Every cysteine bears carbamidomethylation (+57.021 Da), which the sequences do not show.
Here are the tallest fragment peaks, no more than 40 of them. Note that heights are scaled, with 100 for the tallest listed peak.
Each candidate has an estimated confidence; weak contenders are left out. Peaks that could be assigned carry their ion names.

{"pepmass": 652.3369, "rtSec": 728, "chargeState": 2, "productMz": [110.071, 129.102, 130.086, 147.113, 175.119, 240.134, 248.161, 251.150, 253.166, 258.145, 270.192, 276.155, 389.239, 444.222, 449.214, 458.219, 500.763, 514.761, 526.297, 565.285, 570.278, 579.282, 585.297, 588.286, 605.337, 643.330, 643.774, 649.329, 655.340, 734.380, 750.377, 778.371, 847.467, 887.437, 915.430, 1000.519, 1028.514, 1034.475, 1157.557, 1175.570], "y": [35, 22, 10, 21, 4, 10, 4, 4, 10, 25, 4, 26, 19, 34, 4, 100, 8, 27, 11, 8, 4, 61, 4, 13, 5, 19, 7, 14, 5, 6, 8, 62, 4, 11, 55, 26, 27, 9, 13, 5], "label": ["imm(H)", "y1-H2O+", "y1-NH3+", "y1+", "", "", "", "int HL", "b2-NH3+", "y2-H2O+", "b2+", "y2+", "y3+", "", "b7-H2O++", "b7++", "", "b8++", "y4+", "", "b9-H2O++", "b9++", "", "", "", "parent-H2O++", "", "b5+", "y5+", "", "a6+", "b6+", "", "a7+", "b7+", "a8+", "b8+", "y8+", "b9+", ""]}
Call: IRSYEEHLEK - 0.99
Mods: none; Calculated mass: 1302.6568 Da; Error: +1.9 ppm; Matched intensity: 85%; Cleavages seen: 6 of 9; Protein: Small ribosomal subunit protein uS15m (MRPS15, P82914); Organism: Homo sapiens; Stretches of unproven order: I1-R2, S3-E5

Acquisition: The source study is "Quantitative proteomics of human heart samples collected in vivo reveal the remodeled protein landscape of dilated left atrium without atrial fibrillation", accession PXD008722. The sample comes from Homo sapiens. Recorded for this sample: material: right atrium biopsy; clinical group: mitral valve regurgitation; fraction: 6. Digested with trypsin. Recorded with HCD fragmentation (instrument: Q Exactive).